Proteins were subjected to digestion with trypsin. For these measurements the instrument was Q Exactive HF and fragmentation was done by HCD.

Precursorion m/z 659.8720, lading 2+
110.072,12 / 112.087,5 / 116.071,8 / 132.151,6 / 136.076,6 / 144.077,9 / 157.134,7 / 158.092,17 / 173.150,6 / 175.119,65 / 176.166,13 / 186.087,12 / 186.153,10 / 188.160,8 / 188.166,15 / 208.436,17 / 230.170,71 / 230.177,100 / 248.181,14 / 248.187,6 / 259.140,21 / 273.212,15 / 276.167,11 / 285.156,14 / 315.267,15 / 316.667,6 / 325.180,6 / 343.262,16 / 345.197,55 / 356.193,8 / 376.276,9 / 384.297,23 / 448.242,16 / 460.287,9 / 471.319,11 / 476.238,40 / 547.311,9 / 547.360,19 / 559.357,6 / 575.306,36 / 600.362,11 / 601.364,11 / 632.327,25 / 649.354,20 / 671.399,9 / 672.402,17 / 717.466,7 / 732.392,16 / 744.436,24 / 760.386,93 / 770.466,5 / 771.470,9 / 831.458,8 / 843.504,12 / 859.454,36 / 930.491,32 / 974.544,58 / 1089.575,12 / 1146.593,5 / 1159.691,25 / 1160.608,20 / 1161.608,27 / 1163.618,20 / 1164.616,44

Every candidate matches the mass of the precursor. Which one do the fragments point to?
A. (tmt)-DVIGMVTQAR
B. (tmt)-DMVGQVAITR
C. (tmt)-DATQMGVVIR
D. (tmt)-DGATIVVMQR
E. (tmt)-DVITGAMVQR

B. Ion matches (b and y): 3 for A, 14 for B, 3 for C, 3 for D and 3 for E.

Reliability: 99%
Fragment ions: 112.09 immonium R-NH3 | 158.09 y(1)-NH3 | 175.12 y(1) | 186.09 int. GQ | 230.17 intact tag | 259.14 y(2)-NH3 | 276.17 y(2) | 285.16 int. VGQ | 345.20 b(1) | 356.19 int. GQVA | 448.24 a(2) | 460.29 y(4) | 476.24 b(2) | 547.31 a(3) | 559.36 y(5) | 575.31 b(3) | 632.33 b(4) | 732.39 a(5) | 744.44 y(7) | 760.39 b(5) | 831.46 a(6) | 843.50 y(8) | 859.45 b(6) | 930.49 b(7) | 974.54 y(9)